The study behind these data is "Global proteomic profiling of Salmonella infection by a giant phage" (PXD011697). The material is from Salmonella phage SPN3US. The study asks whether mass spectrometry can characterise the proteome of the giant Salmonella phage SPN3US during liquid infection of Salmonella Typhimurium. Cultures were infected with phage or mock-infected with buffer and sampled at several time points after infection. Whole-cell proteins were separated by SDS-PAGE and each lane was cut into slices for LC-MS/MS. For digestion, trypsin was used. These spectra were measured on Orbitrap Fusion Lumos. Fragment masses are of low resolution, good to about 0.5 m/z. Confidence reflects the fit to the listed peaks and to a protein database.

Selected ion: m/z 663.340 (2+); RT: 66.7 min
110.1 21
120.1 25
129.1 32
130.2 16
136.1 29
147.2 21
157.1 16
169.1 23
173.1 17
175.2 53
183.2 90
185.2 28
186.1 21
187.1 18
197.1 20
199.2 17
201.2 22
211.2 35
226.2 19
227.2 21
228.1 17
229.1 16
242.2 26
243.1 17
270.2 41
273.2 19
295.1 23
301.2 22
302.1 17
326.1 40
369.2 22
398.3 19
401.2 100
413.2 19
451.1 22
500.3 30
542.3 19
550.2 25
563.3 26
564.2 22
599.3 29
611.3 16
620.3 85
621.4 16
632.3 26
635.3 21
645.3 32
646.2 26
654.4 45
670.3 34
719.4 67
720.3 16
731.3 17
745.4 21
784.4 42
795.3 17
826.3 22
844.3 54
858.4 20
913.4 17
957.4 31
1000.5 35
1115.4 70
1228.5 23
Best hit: PLDSENGLVPER
ID confidence: 99%
Alternatives: none found
Modified residues: none; Molecular formula: C56H92N16O21; Calculated monoisotopic mass: 1324.6623 Da; Backbone bonds with an ion: 9 of 11; Neutral mass: 1324.665 Da; Residues the ladder does not order: G7-L8, P10-E11
Assignments: 175.2 [y1]; 401.2 [y3]; 500.3 [y4]; 670.3 [y6]; 784.4 [y7]; 913.4 [y8]; 1000.5 [y9]; 1115.4 [y10]; 1228.5 [y11]; 211.2 [b2]; 326.1 [b3]; 413.2 [b4]; 542.3 [b5]; 826.3 [b8]; 157.1 [y1-H2O]; 183.2 [a2]; 654.4 [parent-H2O++]